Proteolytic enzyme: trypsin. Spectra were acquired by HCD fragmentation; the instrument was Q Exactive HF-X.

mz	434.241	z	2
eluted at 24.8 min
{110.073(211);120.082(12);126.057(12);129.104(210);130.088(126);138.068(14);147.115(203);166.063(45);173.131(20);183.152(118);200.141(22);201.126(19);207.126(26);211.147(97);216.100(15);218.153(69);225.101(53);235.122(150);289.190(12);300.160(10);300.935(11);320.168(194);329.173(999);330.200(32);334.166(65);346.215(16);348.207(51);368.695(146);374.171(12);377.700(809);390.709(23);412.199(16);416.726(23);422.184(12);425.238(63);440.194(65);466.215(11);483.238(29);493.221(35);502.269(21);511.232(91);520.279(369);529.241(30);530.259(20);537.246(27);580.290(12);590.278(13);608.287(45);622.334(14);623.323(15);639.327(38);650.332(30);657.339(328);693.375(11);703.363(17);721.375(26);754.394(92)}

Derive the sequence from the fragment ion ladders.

The precursor at m/z 434.241, charge 2+, has a neutral mass of 866.467 Da.

The y ladder begins at 19.018 (water plus a proton) and is read from the C-terminus:
y1 147.115: +128.097 = K
y2 218.153: +71.038 = A
y3 289.190: +71.037 = A
y4 346.215: +57.025 = G
y6 520.279: +174.064 = maybe A + C, or S + S; order not shown
y7 657.339: +137.060 = H
y8 754.394: +97.055 = P
From the last y ion up to MH+: 113.08 = L/I

Stepping through the b ions from the N-terminus, beginning from a proton (1.007):
b2 211.147: +210.140 = maybe L/I + P; order not shown
b3 348.207: +137.060 = H
b? 650.332: +302.125 = a gap of unknown composition
b? 721.375: +71.043 = A
From the last b ion to the whole peptide (MH+ - H2O): 128.09 = K

Result: LPH{174.064}GAAK, incomplete where a mass is shown. I and L are not distinguished.

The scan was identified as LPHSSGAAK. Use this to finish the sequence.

The gap of 174.064 is SS, calculated 174.064.
Peptide mass: 866.461 Da (calculated).

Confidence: 99%
Fragment assignments: 110.073 = Imm-H, 129.104 = y1-H2O, 130.088 = y1-NH3, 147.115 = y1, 183.152 = a2, 200.141 = y2-H2O, 201.126 = y2-NH3, 207.126 = int(PH-CO), 211.147 = b2, 216.100 = int(SGA), 218.153 = y2, 225.101 = int(HS), 235.122 = int(PH), 289.190 = y3, 320.168 = y7-H2O(2+), 329.173 = y7(2+), 330.200 = b3-H2O, 346.215 = y4, 348.207 = b3, 368.695 = y8-H2O(2+), 377.700 = y8(2+), 425.238 = p-H2O(2+), 502.269 = y6-H2O, 520.279 = y6, 537.246 = int(PHSSGA), 639.327 = y7-H2O, 650.332 = b7, 657.339 = y7, 693.375 = a8, 703.363 = b8-H2O, 721.375 = b8, 754.394 = y8